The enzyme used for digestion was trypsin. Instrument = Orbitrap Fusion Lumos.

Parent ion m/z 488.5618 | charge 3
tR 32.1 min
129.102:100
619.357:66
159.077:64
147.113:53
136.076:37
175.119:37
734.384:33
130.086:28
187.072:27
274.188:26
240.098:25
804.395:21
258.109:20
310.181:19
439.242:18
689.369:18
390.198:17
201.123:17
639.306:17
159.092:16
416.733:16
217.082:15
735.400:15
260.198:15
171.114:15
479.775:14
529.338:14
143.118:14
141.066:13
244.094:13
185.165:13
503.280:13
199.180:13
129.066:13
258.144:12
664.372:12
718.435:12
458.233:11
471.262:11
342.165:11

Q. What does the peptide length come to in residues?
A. Peptide length = 12 residues.

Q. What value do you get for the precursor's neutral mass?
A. The calculation (m/z − 1.00728) × 3 returns 1462.664 Da.

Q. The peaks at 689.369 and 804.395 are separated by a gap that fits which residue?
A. Between the peaks lies a gap of 115.026, matching asparagine (N) with deamidation, for which the residue mass is 115.027.

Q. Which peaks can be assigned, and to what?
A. y1-H2O = 129.102 | y1-NH3 = 130.086 | y1 = 147.113 | a2 = 159.077 | imm. W = 159.092 | b2 = 187.072 | y2-H2O = 258.144 | y3 = 390.198 | y7-NH3²⁺ = 458.233 | y4 = 503.280 | y10²⁺ = 639.306 | y5 = 689.369 | y6 = 804.395

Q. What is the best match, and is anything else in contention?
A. DADETKN[Deamidated]WINEK, 0.98

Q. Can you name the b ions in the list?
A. b2.

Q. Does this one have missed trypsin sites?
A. Yes: after K6 (1 in all).

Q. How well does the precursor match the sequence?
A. The theoretical value, m/z 488.5598, yields a relative error of +4.1 ppm.